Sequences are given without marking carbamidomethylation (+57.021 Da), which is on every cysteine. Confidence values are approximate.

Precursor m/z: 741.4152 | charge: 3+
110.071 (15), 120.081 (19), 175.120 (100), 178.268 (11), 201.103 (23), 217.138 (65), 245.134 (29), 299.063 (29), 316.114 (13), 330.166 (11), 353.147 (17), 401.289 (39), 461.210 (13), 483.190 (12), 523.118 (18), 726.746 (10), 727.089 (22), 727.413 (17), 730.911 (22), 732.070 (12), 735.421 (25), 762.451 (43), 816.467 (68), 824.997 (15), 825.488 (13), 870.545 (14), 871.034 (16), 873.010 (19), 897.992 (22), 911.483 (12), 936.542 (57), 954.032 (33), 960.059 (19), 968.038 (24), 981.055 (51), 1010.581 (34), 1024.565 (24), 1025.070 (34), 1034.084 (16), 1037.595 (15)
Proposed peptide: MLSELPALGISGIRPTYILR + a sodium ion in place of a proton (+21.982 Da) (site open)
Estimated probability: 35%
Measured neutral mass: 2221.224 Da
Peak annotations:
110.071 15 n/a
120.081 19 n/a
175.120 100 y1
178.268 11 n/a
201.103 23 n/a
217.138 65 a2
245.134 29 b2
299.063 29 n/a
316.114 13 n/a
330.166 11 n/a
353.147 17 n/a
401.289 39 y3
461.210 13 n/a
483.190 12 b4
523.118 18 n/a
726.746 10 n/a
727.089 22 n/a
727.413 17 n/a
730.911 22 b14^2
732.070 12 n/a
735.421 25 prec-H2O^3
762.451 43 y6
816.467 68 n/a
824.997 15 n/a
825.488 13 n/a
870.545 14 y16^2
871.034 16 n/a
873.010 19 n/a
897.992 22 n/a
911.483 12 b17^2
936.542 57 n/a
954.032 33 n/a
960.059 19 n/a
968.038 24 b18^2
981.055 51 y18-NH3^2
1010.581 34 n/a
1024.565 24 b19^2
1025.070 34 b19^2 isotope
1034.084 16 n/a
1037.595 15 y19-NH3^2

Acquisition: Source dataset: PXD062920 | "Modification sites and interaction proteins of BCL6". The specimen is from Homo sapiens. The study maps post-translational modification sites of the transcriptional repressor BCL6 and identifies its interacting proteins. BCL6 immunocomplexes were separated by gel, and the BCL6 band was excised and analysed by mass spectrometry. Sample details: material: BCL6 immunocomplex gel band; extract: BCL6 immunoprecipitation, in-gel trypsin digest; treatment: bait: BCL6. enzyme=trypsin. These are HCD spectra acquired on Orbitrap Fusion Lumos.